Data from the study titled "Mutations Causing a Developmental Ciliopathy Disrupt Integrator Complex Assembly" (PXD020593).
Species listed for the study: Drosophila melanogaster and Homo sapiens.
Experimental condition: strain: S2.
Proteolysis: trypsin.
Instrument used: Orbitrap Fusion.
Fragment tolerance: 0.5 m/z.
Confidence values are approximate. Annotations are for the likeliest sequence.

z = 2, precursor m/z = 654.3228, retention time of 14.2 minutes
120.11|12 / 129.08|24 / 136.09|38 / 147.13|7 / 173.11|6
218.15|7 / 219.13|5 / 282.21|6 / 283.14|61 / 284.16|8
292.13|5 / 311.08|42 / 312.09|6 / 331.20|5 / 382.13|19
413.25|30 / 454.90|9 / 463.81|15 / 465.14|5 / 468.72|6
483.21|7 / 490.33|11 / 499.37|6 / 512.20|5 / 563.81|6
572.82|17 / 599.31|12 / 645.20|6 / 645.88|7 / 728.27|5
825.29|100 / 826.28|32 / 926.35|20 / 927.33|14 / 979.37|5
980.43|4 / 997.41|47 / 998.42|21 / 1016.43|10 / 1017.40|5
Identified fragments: y4 = 512.20, y5 +S = 599.31, y6 +E = 728.27, y7 +P = 825.29, y7++ = 413.25, y8 +T = 926.35, y8++ = 463.81, y9 +A = 997.41, y9++ = 499.37, y10++ +F = 572.82, b2 +YF = 311.08, b3 +A = 382.13, b4 +T = 483.21, y8-H2O++ = 454.90, y9-H2O = 979.37, y9-H2O++ = 490.33, y10-H2O++ = 563.81, b4-H2O = 465.14, a2 = 283.14, parent-H2O++ = 645.20, F immonium = 120.11, y7 isotope = 826.28, y8 isotope = 927.33, y9 isotope = 998.42
Assignment: YFATPESHSLR, 0.99
PTMs: none
Chemical formula: C59H86N16O18
Precursor error: +0.3 ppm
Share of listed intensity explained: 77%
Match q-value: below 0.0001
Source protein: Integrator complex subunit 3 (IntS3, Q7PLS8)
Residues: 313-323
Organism: Drosophila melanogaster